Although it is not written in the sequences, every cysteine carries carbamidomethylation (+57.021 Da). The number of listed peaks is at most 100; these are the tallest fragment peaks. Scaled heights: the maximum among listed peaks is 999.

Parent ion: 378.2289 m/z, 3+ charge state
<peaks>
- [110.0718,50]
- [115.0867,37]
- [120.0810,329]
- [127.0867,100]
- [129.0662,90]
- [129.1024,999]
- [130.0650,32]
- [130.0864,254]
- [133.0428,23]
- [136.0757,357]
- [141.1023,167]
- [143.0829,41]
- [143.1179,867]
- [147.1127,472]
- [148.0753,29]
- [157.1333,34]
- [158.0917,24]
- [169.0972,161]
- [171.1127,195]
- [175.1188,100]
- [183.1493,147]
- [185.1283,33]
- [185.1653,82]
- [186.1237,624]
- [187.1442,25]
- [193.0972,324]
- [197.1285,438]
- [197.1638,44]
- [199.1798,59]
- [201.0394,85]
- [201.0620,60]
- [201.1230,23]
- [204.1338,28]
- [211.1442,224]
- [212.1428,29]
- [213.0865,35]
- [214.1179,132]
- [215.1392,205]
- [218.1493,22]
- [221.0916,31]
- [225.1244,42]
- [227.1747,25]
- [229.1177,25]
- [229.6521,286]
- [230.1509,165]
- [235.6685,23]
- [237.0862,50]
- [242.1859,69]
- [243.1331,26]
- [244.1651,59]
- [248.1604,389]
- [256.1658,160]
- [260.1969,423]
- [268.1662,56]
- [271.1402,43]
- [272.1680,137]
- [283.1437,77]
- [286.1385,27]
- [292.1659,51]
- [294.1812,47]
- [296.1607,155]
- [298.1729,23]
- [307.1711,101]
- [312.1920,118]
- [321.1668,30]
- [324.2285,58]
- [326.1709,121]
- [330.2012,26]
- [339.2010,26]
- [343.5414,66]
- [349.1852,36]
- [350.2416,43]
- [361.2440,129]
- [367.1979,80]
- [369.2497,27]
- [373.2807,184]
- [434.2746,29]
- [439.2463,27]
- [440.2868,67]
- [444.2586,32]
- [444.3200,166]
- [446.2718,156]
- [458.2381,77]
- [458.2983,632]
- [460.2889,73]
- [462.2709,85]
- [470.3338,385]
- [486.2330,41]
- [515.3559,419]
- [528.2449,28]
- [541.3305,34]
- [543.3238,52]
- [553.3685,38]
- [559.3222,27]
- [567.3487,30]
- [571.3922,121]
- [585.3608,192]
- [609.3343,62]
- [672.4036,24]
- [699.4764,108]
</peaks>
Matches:
* NVGYKIPLTK (confident, 99%)
Matched intensity: 39%
Backbone bonds with an ion: 7 of 9
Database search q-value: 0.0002
Protein: Transferrin-like domain-containing protein (GEV33_008718, A0A8J6LC27)
Taxon: Tenebrio molitor
Observed mass: 1131.665 Da
Stretches of unproven order: N1-V2, K5-I6
Annotation:
m/z 129.1024: y1-18
m/z 130.0864: y1-17
m/z 136.0757: imm Y
m/z 147.1127: y1
m/z 186.1237: a2
m/z 214.1179: b2
m/z 229.6521: y4^2+
m/z 230.1509: y2-18
m/z 248.1604: y2
m/z 271.1402: b3
m/z 294.1812: int. PLT-18
m/z 312.1920: int. PLT
m/z 324.2285: int. IPL
m/z 349.1852: int. GYK
m/z 350.2416: y6^2+
m/z 361.2440: y3
m/z 440.2868: y4-18
m/z 458.2983: y4
m/z 460.2889: y8^2+
m/z 462.2709: int. GYKI
m/z 553.3685: y5-18
m/z 699.4764: y6

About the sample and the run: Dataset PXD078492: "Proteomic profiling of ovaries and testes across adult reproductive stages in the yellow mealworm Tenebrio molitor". The specimen is from Tenebrio molitor. Recorded for this sample: material: ovary; time: 1 days post-eclosion. The protease used was trypsin. Peptides were fragmented with HCD and the spectra were recorded on Q Exactive HF.